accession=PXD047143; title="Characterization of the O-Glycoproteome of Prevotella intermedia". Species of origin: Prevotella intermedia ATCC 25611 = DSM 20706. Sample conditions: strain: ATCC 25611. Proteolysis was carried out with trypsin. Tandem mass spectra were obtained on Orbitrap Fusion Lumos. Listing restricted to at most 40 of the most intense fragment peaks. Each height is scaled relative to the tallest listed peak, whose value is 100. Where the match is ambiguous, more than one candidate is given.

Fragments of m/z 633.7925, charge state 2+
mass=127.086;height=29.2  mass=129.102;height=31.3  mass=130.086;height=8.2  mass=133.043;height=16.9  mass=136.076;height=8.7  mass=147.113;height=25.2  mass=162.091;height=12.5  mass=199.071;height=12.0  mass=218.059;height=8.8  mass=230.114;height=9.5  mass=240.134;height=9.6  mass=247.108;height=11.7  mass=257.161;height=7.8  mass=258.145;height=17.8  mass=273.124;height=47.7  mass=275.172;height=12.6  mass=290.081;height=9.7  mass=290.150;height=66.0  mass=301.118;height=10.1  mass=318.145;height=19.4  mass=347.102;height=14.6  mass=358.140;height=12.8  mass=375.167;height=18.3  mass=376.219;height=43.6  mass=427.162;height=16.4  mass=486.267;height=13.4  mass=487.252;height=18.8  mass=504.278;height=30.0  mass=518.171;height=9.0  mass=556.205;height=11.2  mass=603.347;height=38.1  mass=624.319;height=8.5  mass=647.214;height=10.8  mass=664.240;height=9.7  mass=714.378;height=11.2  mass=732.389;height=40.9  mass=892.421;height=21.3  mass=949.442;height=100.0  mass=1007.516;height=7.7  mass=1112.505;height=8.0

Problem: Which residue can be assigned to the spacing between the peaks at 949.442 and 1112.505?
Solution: The spacing of 163.063 matches tyrosine (Y), whose residue mass is 163.063.

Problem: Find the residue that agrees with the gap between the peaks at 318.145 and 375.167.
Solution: A residue mass of 57.021, that of glycine (G), matches the observed gap of 57.022.

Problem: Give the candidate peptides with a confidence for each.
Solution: [Delta:H(2)C(2)]-QYGC[Carbamidomethyl]EVQTQK [90%]

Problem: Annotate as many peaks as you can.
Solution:
147.113 → y1
275.172 → y2
376.219 → y3
504.278 → y4
603.347 → y5
732.389 → y6
892.421 → y7
949.442 → y8
1112.505 → y9
318.145 → b2
375.167 → b3
664.240 → b5
129.102 → y1-H2O
130.086 → y1-NH3
257.161 → y2-H2O
258.145 → y2-NH3
486.267 → y4-H2O
487.252 → y4-NH3
714.378 → y6-H2O
301.118 → b2-NH3
358.140 → b3-NH3
518.171 → b4-NH3
647.214 → b5-NH3
127.086 → a1
290.150 → a2
218.059 → int(GC[Carbamidomethyl])
230.114 → int(QT)
290.081 → int(C[Carbamidomethyl]E)
347.102 → int(GC[Carbamidomethyl]E)
133.043 → immonium C(cam)
136.076 → immonium Y

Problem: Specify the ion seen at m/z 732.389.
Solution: mz=732.389; ion=y6; description=the last 6 residues (EVQTQK), charge 1+